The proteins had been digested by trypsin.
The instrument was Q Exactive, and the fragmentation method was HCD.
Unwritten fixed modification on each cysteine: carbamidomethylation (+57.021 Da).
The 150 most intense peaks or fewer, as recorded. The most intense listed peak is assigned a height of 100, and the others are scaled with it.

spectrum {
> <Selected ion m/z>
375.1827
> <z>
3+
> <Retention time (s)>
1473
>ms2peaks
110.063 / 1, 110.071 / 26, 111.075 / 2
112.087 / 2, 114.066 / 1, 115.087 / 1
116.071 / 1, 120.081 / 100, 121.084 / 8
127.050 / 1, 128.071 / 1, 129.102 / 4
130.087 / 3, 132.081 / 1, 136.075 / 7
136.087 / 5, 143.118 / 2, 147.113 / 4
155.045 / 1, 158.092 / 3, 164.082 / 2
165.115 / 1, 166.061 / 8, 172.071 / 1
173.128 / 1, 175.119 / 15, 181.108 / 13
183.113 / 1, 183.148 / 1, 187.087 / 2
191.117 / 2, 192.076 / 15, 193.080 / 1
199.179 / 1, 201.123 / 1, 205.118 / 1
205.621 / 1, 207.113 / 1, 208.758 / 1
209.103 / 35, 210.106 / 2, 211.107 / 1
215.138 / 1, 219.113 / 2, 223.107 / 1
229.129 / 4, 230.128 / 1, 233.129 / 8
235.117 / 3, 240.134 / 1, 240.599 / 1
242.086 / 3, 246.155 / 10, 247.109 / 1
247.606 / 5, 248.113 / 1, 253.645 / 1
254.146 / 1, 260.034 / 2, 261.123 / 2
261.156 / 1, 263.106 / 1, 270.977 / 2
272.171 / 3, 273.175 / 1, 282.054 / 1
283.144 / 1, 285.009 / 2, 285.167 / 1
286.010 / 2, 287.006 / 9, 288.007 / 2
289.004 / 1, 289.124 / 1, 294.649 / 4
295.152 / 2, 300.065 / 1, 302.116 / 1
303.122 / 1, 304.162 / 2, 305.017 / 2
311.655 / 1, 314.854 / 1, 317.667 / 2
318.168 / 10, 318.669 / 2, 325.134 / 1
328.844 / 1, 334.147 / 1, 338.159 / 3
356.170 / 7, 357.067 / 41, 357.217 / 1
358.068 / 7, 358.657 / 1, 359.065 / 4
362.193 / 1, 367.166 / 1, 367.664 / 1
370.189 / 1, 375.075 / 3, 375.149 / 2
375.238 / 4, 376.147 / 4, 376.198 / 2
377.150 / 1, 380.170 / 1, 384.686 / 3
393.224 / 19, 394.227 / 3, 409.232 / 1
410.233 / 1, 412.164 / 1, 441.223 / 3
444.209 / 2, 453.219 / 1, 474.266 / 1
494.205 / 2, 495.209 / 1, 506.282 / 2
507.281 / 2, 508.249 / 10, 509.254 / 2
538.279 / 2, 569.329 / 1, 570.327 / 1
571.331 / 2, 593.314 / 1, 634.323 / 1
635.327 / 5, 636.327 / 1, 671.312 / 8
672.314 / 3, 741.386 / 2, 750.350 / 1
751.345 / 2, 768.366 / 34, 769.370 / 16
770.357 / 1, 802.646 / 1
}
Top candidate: FAHPYDFAR
Confidence: confident, 99%
Lower-ranked matches: n/a
Modifications: none | Chemical formula: C54H70N14O13 | Mass error: +1.4 ppm | Intensity explained: 59% | Backbone bonds with an ion: 7 of 8 | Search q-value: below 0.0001 | Stretches of unproven order: F1-A2
Annotated peaks:
110.071,Imm-H
111.075,Imm-H M+1
112.087,Imm-R-NH3
120.081,Imm-F
121.084,Imm-F M+1
136.075,Imm-Y
158.092,y1-NH3
175.119,y1
181.108,int AH-CO
191.117,a2
209.103,int AH
210.106,int AH M+1
211.107,int AH M+2
219.113,b2
229.129,y2-NH3
233.129,int PY-CO
235.117,int HP
246.155,y2
261.123,int PY
338.159,b3-H2O
356.170,b3
376.147,int PYD
377.150,int PYD M+1
384.686,y6++
393.224,y3
394.227,y3 M+1
444.209,y7-H2O++
453.219,b4
508.249,y4
509.254,y4 M+1
671.312,y5
672.314,y5 M+1
750.350,y6-H2O
751.345,y6-NH3
768.366,y6
769.370,y6 M+1